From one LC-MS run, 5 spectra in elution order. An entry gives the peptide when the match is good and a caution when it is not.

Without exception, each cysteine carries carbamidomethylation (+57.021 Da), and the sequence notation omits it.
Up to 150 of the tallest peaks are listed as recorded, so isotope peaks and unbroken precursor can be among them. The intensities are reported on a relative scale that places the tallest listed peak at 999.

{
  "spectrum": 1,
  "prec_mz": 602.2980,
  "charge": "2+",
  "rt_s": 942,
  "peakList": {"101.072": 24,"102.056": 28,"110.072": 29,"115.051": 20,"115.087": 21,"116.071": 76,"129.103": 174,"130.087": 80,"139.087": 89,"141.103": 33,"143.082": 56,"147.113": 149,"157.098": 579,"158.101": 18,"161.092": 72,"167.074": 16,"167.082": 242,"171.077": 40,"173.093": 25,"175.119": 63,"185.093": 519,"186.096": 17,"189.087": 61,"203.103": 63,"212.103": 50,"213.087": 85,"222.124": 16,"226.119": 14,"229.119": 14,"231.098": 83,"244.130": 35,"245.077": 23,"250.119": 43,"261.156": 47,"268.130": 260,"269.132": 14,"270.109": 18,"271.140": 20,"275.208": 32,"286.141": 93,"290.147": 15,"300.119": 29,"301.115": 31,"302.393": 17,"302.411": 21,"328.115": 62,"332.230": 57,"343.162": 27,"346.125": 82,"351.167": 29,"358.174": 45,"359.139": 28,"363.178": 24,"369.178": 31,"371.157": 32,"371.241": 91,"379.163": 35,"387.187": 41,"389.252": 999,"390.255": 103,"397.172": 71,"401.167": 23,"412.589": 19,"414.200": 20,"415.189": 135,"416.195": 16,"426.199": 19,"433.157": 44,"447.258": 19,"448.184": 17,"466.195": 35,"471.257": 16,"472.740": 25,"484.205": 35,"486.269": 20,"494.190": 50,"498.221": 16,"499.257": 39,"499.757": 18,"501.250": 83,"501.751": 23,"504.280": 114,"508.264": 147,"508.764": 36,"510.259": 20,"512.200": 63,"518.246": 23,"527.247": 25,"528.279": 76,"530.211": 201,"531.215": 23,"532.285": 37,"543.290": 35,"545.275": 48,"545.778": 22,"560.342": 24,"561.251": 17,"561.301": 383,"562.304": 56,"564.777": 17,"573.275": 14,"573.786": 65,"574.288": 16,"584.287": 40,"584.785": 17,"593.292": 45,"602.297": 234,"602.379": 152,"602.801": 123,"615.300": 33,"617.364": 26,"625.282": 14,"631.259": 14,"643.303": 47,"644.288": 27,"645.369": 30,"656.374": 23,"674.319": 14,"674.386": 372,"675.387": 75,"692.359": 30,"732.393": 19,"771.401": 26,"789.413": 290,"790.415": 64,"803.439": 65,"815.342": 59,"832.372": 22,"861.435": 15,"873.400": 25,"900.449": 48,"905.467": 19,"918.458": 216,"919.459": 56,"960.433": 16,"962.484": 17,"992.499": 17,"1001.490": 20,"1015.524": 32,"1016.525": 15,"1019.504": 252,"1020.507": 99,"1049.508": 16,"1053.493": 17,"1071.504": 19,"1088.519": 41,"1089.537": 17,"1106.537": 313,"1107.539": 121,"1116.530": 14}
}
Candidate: PSTEDLGDK(+114.04)K
ID confidence: confident
Residues the ladder does not order: none
Identified fragments:
147.11,y1
389.25,y2
504.28,y3
561.30,y4
674.39,y5
789.41,y6
918.46,y7
1019.50,y8
510.26,y8(2+)
1106.54,y9
185.09,b2
286.14,b3
530.21,b5
815.34,b8
129.10,y1-H2O
130.09,y1-NH3
371.24,y2-H2O
486.27,y3-H2O
543.29,y4-H2O
656.37,y5-H2O
771.40,y6-H2O
900.45,y7-H2O
1001.49,y8-H2O
501.25,y8-H2O(2+)
1088.52,y9-H2O
167.08,b2-H2O
268.13,b3-H2O
397.17,b4-H2O
512.20,b5-H2O
625.28,b6-H2O
157.10,a2
593.29,precursor-H2O(2+)
602.30,precursor(2+)
161.09,int ST-CO
171.08,int ST-H2O
189.09,int ST
203.10,int TE-CO
213.09,int TE-H2O
229.12,int DL
231.10,int TE
245.08,int ED
328.12,int TED-H2O
346.13,int TED
358.17,int DK(+114.04)
401.17,int DLGD
433.16,int STED
528.28,int LGDK(+114.04)
102.06,immonium E
158.10,a2 13C
186.10,b2 13C
269.13,b3-H2O 13C
390.26,y2 13C
501.75,y8-H2O(2+) 13C
531.22,b5 13C
562.30,y4 13C
602.80,precursor(2+) 13C
675.39,y5 13C
790.42,y6 13C
919.46,y7 13C
1020.51,y8 13C
1107.54,y9 13C

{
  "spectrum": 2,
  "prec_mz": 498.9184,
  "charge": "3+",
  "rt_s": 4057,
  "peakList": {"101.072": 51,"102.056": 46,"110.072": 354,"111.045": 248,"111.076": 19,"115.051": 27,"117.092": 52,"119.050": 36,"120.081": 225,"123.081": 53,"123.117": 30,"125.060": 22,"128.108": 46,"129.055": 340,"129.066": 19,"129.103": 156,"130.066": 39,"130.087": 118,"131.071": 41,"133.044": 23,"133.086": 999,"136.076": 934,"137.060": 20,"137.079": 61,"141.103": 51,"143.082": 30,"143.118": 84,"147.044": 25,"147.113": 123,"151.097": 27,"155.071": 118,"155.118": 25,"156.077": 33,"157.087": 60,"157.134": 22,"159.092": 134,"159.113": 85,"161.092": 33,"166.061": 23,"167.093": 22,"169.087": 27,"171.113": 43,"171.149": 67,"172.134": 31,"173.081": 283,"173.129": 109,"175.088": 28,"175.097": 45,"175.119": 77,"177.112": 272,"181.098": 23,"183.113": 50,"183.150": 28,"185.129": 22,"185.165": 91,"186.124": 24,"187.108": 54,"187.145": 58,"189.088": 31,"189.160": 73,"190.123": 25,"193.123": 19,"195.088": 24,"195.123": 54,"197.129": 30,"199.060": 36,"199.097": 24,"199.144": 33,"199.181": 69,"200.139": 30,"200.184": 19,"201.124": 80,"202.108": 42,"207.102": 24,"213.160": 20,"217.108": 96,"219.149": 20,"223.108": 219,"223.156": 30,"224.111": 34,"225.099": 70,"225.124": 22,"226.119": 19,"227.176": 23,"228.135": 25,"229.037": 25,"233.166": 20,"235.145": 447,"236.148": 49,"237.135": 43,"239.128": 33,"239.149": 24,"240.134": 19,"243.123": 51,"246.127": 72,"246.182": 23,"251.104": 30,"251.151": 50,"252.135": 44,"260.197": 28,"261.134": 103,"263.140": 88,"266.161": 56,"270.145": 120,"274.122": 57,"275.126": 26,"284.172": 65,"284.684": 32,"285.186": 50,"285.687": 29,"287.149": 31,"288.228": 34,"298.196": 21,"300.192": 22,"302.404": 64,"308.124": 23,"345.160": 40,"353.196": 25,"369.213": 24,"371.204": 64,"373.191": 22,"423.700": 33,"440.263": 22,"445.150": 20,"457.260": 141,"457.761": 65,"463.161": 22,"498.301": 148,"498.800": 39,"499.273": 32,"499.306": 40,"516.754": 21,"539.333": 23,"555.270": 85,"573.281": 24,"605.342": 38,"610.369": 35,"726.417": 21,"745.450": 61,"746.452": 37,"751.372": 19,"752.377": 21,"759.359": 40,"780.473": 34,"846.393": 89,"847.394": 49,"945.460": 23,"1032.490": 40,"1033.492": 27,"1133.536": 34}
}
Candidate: YVVTSVSWW(+15.99)SHK
ID confidence: leaning
Also possible: YVVTSVSW(+15.99)WSHK [doubtful]
The fragments leave the site open.
Identified fragments (top candidate):
147.11,y1
284.17,y2
371.20,y3
573.28,y4
759.36,y5
846.39,y6
423.70,y6(2+)
945.46,y7
1032.49,y8
516.75,y8(2+)
1133.54,y9
263.14,b2
129.10,y1-H2O
130.09,y1-NH3
266.16,y2-H2O
353.20,y3-H2O
555.27,y4-H2O
235.15,a2
300.19,int VVT
110.07,immonium H
136.08,immonium Y
159.09,immonium W
111.08,immonium H 13C
137.08,immonium Y 13C
236.15,a2 13C
847.39,y6 13C
1033.49,y8 13C

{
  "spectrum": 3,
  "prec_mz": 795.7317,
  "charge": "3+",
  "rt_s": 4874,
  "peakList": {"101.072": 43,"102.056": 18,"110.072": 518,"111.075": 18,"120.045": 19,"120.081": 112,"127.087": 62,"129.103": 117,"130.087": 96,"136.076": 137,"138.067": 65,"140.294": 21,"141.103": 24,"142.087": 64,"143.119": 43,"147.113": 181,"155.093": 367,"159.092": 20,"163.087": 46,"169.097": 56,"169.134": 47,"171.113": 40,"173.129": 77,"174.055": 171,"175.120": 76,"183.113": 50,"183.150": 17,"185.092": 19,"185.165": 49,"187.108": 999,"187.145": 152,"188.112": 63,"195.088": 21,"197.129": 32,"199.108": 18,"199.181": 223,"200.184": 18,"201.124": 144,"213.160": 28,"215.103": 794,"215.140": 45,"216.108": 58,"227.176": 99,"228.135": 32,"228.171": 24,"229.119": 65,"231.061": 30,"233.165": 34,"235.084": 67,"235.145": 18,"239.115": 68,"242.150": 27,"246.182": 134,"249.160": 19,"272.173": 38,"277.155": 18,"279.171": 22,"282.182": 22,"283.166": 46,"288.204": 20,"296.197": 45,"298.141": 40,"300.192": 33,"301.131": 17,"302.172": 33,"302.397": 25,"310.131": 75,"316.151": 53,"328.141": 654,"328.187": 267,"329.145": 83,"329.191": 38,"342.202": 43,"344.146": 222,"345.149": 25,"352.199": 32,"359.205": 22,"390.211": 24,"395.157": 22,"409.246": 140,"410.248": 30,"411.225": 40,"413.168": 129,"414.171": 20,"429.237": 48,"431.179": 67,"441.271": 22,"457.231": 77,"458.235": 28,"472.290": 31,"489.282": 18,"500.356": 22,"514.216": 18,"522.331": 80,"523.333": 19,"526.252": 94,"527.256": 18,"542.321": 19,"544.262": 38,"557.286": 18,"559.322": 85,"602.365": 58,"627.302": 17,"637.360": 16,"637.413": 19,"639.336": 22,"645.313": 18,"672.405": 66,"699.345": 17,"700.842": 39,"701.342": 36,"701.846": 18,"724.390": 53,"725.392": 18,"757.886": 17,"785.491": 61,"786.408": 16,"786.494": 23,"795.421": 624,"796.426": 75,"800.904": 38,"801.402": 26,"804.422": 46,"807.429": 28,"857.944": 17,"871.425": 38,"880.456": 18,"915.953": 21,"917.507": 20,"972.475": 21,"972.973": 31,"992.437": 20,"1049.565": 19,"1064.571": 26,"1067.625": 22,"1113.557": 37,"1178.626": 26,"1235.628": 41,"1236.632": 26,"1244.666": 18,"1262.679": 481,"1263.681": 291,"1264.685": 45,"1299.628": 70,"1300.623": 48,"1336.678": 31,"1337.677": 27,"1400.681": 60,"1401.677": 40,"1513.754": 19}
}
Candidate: DVILDDLSLTGEK(+114.04)M(+15.99)SDIYVK isolated at M+1
ID confidence: fairly confident
Residues the ladder does not order: D1-V2, D5-L7, S8-L9, G11-E12
Identified fragments:
147.11,y1
246.18,y2
409.25,y3
522.33,y4
637.36,y5
724.39,y6
871.43,y7
1113.56,y8
557.29,y8(2+)
1299.63,y10
1400.68,y11
700.84,y11(2+)
800.90,y13(2+)
972.48,y16(2+)
215.10,b2
328.19,b3
441.27,b4
129.10,y1-H2O
130.09,y1-NH3
228.17,y2-H2O
807.43,y7-CH4SO
1049.57,y8-CH4SO
1235.63,y10-CH4SO
1336.68,y11-CH4SO
187.11,a2
300.19,a3
298.14,int DLS-H2O
302.17,int SLT
316.15,int DLS
342.20,int ILD
344.15,int LDD
429.24,int DLSL
431.18,int DDLS
457.23,int ILDD
102.06,immonium E
136.08,immonium Y
188.11,a2 13C
216.11,b2 13C
329.19,b3 13C
345.15,int LDD 13C
410.25,y3 13C
458.24,int ILDD 13C
523.33,y4 13C
701.34,y11(2+) 13C
701.85,y11(2+) 13C2
725.39,y6 13C
801.40,y13(2+) 13C
972.97,y16(2+) 13C
1236.63,y10-CH4SO 13C
1300.62,y10 13C
1337.68,y11-CH4SO 13C
1401.68,y11 13C

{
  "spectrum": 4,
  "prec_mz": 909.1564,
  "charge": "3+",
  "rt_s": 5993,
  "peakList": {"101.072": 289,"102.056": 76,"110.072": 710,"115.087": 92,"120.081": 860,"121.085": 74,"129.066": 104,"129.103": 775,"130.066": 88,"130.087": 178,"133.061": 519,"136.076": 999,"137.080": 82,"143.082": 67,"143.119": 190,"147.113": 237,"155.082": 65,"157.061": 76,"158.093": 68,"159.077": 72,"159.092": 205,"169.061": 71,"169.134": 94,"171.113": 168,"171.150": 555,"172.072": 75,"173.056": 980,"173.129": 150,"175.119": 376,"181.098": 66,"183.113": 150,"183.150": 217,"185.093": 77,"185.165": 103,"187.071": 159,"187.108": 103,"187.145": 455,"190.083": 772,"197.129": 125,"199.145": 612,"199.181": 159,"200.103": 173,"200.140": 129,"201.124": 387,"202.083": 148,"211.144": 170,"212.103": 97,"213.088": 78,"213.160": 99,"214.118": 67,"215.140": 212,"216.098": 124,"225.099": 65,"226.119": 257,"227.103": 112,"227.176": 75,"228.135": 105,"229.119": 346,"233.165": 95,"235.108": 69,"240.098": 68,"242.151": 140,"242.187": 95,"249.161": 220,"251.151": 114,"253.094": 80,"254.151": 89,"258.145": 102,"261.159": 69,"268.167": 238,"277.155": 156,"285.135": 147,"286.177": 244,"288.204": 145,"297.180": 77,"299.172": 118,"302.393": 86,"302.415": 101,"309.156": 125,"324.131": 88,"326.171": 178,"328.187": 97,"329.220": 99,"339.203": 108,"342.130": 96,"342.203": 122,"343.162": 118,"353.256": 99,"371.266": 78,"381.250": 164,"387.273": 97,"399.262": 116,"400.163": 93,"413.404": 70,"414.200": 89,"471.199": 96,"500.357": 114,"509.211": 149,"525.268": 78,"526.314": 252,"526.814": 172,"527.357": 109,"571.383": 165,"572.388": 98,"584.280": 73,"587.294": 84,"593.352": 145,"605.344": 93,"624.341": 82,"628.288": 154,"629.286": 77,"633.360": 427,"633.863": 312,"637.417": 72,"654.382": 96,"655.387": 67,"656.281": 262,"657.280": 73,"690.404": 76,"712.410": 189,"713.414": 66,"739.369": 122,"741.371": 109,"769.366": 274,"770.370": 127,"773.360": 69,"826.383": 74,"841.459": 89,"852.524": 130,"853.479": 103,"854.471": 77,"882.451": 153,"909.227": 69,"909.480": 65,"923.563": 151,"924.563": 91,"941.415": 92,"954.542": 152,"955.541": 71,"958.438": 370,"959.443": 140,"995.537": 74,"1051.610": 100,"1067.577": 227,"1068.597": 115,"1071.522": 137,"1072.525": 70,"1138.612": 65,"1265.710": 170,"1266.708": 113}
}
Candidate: VVSLKPEVAQVDLYILGQADHFIGN
ID confidence: confident
Residues the ladder does not order: P6-V8, V11-D12, L13-I15, G17-Q18, A19-D20, F22-I23
Identified fragments:
133.06,y1
190.08,y2
587.29,y5
773.36,y7
958.44,y9
1071.52,y10
199.15,b2
286.18,b3
399.26,b4
527.36,b5
852.52,b8
923.56,b9
1051.61,b10
526.31,b10(2+)
1265.71,b12
633.36,b12(2+)
1138.61,b21(2+)
172.07,y2-H2O
173.06,y2-NH3
941.42,y9-NH3
268.17,b3-H2O
381.25,b4-H2O
171.15,a2
371.27,a4
143.12,int VA-CO
159.08,int AD-CO
171.11,int VA
173.13,int SL-CO
183.11,int SL-H2O
187.07,int AD
187.11,int VS
199.18,int IL-CO
200.10,int AQ
200.14,int QV-CO
201.12,int SL
225.10,int DH-CO
227.10,int PE
227.18,int IL
228.14,int QV
229.12,int EV
233.17,int FI-CO
242.19,int LK
249.16,int LY-CO
253.09,int DH
261.16,int FI
277.16,int LY
285.14,int HF
299.17,int VAQ
324.13,int ADH
326.17,int PEV
328.19,int VDL
329.22,int SLK
343.16,int QVD
400.16,int DHF
414.20,int AQVD
471.20,int ADHF
525.27,int PEVAQ
101.07,immonium Q
102.06,immonium E
110.07,immonium H
120.08,immonium F
136.08,immonium Y
121.09,immonium F 13C
137.08,immonium Y 13C
526.81,b10(2+) 13C
633.86,b12(2+) 13C
924.56,b9 13C
959.44,y9 13C
1072.53,y10 13C
1266.71,b12 13C

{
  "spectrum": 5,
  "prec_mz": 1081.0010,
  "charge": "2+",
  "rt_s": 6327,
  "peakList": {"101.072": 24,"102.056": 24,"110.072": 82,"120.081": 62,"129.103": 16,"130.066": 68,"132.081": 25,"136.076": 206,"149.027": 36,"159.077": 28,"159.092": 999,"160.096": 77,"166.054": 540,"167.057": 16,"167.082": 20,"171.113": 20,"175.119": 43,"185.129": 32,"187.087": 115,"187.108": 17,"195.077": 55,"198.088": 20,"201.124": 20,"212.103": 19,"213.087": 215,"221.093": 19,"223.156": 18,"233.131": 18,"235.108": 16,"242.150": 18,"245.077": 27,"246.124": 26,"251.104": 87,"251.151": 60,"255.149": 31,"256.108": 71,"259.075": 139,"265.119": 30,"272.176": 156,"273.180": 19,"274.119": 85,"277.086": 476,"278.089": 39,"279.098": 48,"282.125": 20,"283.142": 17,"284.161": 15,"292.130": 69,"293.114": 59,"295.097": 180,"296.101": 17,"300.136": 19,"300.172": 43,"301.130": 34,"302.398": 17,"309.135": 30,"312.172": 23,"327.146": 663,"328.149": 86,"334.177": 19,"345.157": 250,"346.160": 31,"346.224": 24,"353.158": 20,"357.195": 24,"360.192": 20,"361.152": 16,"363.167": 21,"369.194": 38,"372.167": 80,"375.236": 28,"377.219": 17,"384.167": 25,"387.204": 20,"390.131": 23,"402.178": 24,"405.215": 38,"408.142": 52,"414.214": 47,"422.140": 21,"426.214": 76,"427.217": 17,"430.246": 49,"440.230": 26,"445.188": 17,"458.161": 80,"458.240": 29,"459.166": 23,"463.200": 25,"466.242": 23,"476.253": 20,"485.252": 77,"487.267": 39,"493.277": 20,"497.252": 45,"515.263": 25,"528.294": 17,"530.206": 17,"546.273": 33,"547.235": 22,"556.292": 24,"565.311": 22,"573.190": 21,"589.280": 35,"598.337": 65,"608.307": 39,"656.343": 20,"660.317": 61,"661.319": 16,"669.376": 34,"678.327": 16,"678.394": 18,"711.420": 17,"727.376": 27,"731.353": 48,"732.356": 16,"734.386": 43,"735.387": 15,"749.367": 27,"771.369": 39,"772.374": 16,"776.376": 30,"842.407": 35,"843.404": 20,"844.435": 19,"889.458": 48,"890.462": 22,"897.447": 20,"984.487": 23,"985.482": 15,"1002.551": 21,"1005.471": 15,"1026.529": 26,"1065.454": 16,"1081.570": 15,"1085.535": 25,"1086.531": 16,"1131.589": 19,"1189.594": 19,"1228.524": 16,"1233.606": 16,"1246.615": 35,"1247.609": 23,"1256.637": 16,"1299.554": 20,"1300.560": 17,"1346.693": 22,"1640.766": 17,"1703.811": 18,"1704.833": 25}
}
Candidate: ASWIGYAIAYHLLEDYEM(+15.99)
ID confidence: confident
Residues the ladder does not order: A1-S2, L13-E14
Identified fragments:
166.05,y1
295.10,y2
458.16,y3
573.19,y4
1065.45,y8
1228.52,y9
1299.55,y10
159.08,b2
345.16,b3
458.24,b4
515.26,b5
678.33,b6
749.37,b7
1233.61,b11
1346.69,b12
277.09,y2-H2O
327.15,b3-H2O
440.23,b4-H2O
497.25,b5-H2O
660.32,b6-H2O
731.35,b7-H2O
844.44,b8-H2O
608.31,b11-H2O(2+)
430.25,a4
487.27,a5
171.11,int IG
185.13,int AI
221.09,int GY
223.16,int HL-CO
235.11,int YA
245.08,int ED
246.12,int SW-CO
251.10,int DY-CO
251.15,int HL
256.11,int SW-H2O
265.12,int YE-CO
272.18,int WI-CO
274.12,int SW
279.10,int DY
292.13,int GYA
293.11,int YE
300.17,int WI
301.13,int YH
334.18,int IGY
357.20,int WIG
369.19,int SWI-H2O
372.17,int AYH
387.20,int SWI
390.13,int EDY-H2O
405.22,int IGYA
408.14,int EDY
414.21,int YHL
485.25,int IAYH
493.28,int HLLE
102.06,immonium E
110.07,immonium H
136.08,immonium Y
159.09,immonium W
160.10,immonium W 13C
167.06,y1 13C
273.18,int WI-CO 13C
278.09,y2-H2O 13C
296.10,y2 13C
328.15,b3-H2O 13C
346.16,b3 13C
459.17,y3 13C
661.32,b6-H2O 13C
732.36,b7-H2O 13C
1300.56,y10 13C

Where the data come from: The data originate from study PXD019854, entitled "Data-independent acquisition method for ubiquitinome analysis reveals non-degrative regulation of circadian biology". The origin of the sample is Homo sapiens. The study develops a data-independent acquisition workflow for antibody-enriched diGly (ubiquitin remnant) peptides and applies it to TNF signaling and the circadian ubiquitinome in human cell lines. Experimental condition: strain: U2OS; material: cells; treatment: MG132 (proteasome inhibitor); dose: 10 µM; time: 4 h; medium: DMEM with 10% fetal bovine serum; extract: diGly (K-ε-GG) antibody enrichment; fraction: pool P2. The digesting enzyme was trypsin. The instrument in this experiment was Q Exactive; ions were fragmented by HCD.